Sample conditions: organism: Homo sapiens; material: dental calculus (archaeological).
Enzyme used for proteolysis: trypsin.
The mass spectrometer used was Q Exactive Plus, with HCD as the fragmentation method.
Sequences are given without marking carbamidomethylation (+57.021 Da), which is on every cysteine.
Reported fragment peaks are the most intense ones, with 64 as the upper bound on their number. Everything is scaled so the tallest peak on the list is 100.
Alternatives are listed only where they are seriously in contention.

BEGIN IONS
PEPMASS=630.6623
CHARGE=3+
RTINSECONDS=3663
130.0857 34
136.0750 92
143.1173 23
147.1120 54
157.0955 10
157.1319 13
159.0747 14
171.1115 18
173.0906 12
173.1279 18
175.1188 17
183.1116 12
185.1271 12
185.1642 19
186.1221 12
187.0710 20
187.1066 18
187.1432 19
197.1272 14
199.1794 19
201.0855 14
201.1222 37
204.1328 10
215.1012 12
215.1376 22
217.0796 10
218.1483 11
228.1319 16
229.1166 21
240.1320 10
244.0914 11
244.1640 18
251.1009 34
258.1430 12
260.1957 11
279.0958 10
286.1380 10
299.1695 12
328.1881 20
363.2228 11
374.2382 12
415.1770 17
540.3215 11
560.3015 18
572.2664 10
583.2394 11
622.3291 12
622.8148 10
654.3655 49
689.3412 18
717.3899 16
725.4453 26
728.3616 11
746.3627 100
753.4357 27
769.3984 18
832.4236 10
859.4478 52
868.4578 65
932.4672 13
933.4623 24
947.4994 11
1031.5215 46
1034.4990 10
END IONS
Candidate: VGGRVANVN(deam)YLGEGENIK
Certainty: 99%
Modified residues: deamidation on N9 | Matched intensity: 58% | Cleavages seen: 12 of 17 | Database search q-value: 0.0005 | Neutral mass: 1888.965 Da | Order taken from the database: V1-G2, G3-A6, G14-E15
Peak identities: 130.09 y(1)-NH3+ | 136.08 immonium Y | 143.12 VA-CO internal | 147.11 y(1)+ | 157.10 b(2)+ | 159.07 GE-CO internal | 171.11 VA internal | 186.12 a(3)+ | 187.07 GE internal | 187.11 VN(deam)-CO internal | 215.10 VN(deam) internal | 228.13 NI internal | 244.09 EN internal | 251.10 N(deam)Y-CO internal | 260.20 y(2)+ | 279.10 N(deam)Y internal | 374.24 y(3)+ | 540.32 b(6)+ | 560.30 y(5)+ | 654.37 b(7)+ | 689.34 y(6)+ | 746.36 y(7)+ | 753.44 b(8)+ | 859.45 y(8)+ | 868.46 b(9)+ | 1031.52 b(10)+